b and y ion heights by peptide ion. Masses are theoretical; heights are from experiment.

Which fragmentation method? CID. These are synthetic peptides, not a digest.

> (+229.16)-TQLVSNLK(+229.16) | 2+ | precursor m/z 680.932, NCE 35
331.218 116 b1
376.276 316 y1
459.276 237 b2
489.360 135 y2
572.361 409 b3
603.403 167 y3
671.429 999 b4
690.435 465 y4
758.461 102 b5
789.503 418 y5
872.504 149 b6
902.587 242 y6
985.588 209 b7
1030.646 167 y7

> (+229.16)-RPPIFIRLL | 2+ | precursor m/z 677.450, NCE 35
386.271 350 b1
401.287 10 y3
420.768 20 b5^2+
436.292 10 y7^2+
477.310 30 b6^2+
484.818 20 y8^2+
514.371 10 y4
555.361 360 b7^2+
580.377 10 b3
611.903 240 b8^2+
661.440 30 y5
693.461 10 b4
840.529 20 b5
871.576 10 y7
953.613 20 b6
968.629 999 y8

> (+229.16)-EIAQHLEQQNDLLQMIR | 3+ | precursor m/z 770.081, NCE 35
288.203 34 y2
359.213 103 b1
404.729 586 b5^2+
419.243 138 y3
444.752 34 y7^2+
461.271 448 b6^2+
472.297 172 b2
525.793 689 b7^2+
543.334 207 b3
547.302 310 y4
565.803 69 y9^2+
589.822 276 b8^2+
629.832 69 y10^2+
653.851 344 b9^2+
660.386 310 y5
671.393 999 b4
694.354 69 y11^2+
710.873 241 b10^2+
750.896 207 y12^2+
773.470 138 y6
808.451 448 b5
819.425 138 y13^2+
824.928 448 b12^2+
881.470 310 b13^2+
883.454 69 y14^2+
888.497 241 y7
918.973 69 y15^2+
921.536 207 b6
945.500 379 b14^2+
975.515 103 y16^2+
1002.540 482 y8
1011.020 103 b15^2+
1050.578 172 b7
1067.562 344 b16^2+
1130.599 241 y9
1178.637 69 b8
1258.657 172 y10
1387.700 310 y11
1500.784 69 y12

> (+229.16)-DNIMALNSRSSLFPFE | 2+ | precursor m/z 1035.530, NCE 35
345.197 100 b1
392.182 120 y3
459.240 120 b2
539.250 60 y4
572.324 150 b3
622.835 60 b9^2+
652.334 20 y5
666.351 30 b10^2+
703.365 210 b4
709.867 70 b11^2+
739.366 20 y6
766.409 370 b12^2+
774.402 210 b5
806.414 10 y14^2+
826.398 240 y7
839.943 999 b13^2+
887.486 210 b6
888.469 350 b14^2+
962.003 340 b15^2+
982.499 70 y8
1001.529 100 b7
1069.531 80 y9
1088.561 40 b8
1183.574 160 y10
1244.662 40 b9
1296.658 160 y11
1331.694 10 b10
1367.695 180 y12
1418.726 30 b11
1498.736 190 y13
1531.810 120 b12
1611.820 50 y14
1678.878 280 b13
1725.863 120 y15

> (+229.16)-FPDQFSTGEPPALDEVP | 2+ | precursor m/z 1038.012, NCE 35
589.318 14 b3
717.377 14 b4
837.435 371 y8
864.445 57 b5
951.477 43 b6
966.478 43 y9
1023.499 29 y10
1052.525 57 b7
1109.547 29 b8
1238.589 999 b9
1335.642 14 b10
1503.732 57 b12
1616.816 29 b13

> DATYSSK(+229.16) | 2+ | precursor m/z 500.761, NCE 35
187.071 40 b2
288.119 230 b3
357.205 80 y4^2+
376.276 509 y1
407.729 450 y5^2+
443.248 40 y6^2+
451.182 290 b4
463.308 539 y2
538.214 280 b5
550.340 999 y3
625.246 120 b6
713.403 430 y4
814.451 40 y5

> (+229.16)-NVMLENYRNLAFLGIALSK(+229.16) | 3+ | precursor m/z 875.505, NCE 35
344.213 133 b1
376.276 355 y1
443.282 133 b2
463.308 400 y2
574.322 178 b3
574.866 67 y9^2+
576.392 377 y3
625.332 155 b8^2+
631.408 44 y10^2+
647.429 555 y4
682.353 155 b9^2+
687.406 155 b4
688.429 67 y11^2+
738.895 111 b10^2+
760.513 222 y5
766.480 89 y12^2+
774.414 511 b11^2+
816.449 333 b5
817.534 733 y6
848.011 932 y13^2+
905.033 644 y14^2+
930.619 289 y7
933.001 999 b14^2+
969.554 111 y15^2+
989.543 710 b15^2+
1025.061 843 b16^2+
1026.096 422 y16^2+
1077.687 178 y8
1081.603 466 b17^2+
1091.616 400 y17^2+
1093.555 67 b7
1125.119 244 b18^2+
1141.151 266 y18^2+
1148.724 89 y9
1249.656 44 b8
1261.808 44 y10
1375.851 67 y11
1476.783 22 b10
1547.820 44 b11
1807.973 22 b13

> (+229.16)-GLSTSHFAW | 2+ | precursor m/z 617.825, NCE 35
205.097 20 y1
400.276 10 b2
406.727 400 b6^2+
423.203 20 y3
474.732 10 y8^2+
480.261 639 b7^2+
487.308 10 b3
515.780 999 b8^2+
560.262 40 y4
588.355 40 b4
647.294 20 y5
675.387 80 b5
812.446 120 b6
959.515 10 b7